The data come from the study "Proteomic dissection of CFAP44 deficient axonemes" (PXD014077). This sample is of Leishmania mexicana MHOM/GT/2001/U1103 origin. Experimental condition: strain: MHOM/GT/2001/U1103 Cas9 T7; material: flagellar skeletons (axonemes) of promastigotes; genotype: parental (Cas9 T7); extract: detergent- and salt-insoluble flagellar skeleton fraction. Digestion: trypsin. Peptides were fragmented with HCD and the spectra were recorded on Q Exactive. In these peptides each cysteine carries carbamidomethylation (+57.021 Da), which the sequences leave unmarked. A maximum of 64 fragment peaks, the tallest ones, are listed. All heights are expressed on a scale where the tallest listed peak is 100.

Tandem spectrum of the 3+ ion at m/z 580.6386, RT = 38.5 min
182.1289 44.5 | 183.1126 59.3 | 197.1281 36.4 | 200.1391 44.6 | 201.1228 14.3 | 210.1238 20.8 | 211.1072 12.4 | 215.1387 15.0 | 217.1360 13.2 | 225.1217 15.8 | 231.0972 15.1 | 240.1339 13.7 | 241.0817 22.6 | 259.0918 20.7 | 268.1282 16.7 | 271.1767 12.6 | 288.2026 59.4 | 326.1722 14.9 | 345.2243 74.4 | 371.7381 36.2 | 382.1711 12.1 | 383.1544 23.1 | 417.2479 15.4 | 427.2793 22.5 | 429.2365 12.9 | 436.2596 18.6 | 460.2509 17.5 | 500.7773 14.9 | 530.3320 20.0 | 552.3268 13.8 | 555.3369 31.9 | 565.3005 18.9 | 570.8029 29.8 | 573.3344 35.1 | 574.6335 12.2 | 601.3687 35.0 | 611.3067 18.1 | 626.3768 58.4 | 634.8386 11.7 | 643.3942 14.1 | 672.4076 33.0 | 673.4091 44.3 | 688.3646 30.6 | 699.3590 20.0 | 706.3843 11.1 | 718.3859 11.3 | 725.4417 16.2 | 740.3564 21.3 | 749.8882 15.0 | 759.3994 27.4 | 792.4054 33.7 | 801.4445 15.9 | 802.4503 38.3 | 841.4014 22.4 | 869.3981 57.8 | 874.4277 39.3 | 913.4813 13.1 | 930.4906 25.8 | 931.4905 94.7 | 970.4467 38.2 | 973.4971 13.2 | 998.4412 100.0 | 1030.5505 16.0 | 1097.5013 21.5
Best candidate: [-17.0265]-QLTEREEEVAQLRR (secure)
Modified residues: cyclisation to pyroglutamate on the N-terminus; Elemental formula: C72H122N24O26; Precursor mass error: -1.3 ppm; Explained intensity: 36%; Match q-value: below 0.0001; From protein: Uncharacterized protein (LMXM_07_0960, E9ALB3); Location: 687-700; Neutral mass: 1738.894 Da
What each peak is: a2 at 197.1281, b2 at 225.1217, b3 at 326.1722, y6 2+ at 371.7381, y3-NH3 at 427.2793, y7 2+ at 436.2596, y8 2+ at 500.7773, y4-NH3 at 555.3369, y9 2+ at 565.3005, parent-H2O 3+ at 574.6335, b5 at 611.3067, y5-NH3 at 626.3768, y10-NH3 2+ at 634.8386, y5 at 643.3942, y11-NH3 2+ at 699.3590, y6-NH3 at 725.4417, b6 at 740.3564, y12-NH3 2+ at 749.8882, a7 at 841.4014, b7 at 869.3981, a8 at 970.4467, b8 at 998.4412, b9 at 1097.5013